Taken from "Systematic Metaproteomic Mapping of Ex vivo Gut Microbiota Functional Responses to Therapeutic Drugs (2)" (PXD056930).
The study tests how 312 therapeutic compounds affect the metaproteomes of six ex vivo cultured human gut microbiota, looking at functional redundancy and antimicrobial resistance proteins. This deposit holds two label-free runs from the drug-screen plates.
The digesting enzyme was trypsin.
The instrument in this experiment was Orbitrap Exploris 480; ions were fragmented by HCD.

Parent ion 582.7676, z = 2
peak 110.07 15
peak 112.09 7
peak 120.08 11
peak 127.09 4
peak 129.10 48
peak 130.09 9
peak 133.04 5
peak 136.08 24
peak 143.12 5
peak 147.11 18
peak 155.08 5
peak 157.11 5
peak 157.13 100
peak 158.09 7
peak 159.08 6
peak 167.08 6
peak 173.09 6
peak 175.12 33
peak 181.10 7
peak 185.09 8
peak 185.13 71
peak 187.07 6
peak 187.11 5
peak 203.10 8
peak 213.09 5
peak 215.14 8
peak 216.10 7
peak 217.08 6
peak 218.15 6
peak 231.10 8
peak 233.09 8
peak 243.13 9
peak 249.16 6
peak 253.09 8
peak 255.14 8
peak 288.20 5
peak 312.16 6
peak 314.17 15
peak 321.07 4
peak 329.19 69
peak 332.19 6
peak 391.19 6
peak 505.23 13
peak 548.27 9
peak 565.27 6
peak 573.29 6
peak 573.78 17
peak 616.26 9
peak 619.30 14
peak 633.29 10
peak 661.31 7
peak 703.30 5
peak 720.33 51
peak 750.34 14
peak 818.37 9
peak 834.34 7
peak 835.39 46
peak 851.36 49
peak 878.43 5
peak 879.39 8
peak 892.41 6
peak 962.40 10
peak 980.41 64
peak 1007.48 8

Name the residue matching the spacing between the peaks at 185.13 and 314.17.
The gap equals 129.04 and corresponds to glutamate (E), which has a residue mass of 129.04.

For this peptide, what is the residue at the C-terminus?
Arginine (R).

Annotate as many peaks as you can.
a2: 157.13
b2: 185.13
y8: 980.41
y6: 720.33
y7: 851.36
y1: 175.12
b3: 314.17
y4: 505.23
y8-H2O: 962.40
y5: 633.29
LE internal: 243.13
LE-CO internal: 215.14
SQ internal: 216.10
immonium R-NH3: 112.09
y1-NH3: 158.09
y7-NH3: 834.34
SE internal: 217.08
y3: 391.19
y6-NH3: 703.30
y1-H2O: 157.11

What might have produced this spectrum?
ALEMSQNSER
Confidence: very high

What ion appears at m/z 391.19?
Identity of m/z 391.19: y3 - the last 3 residues (SER), charge 1+.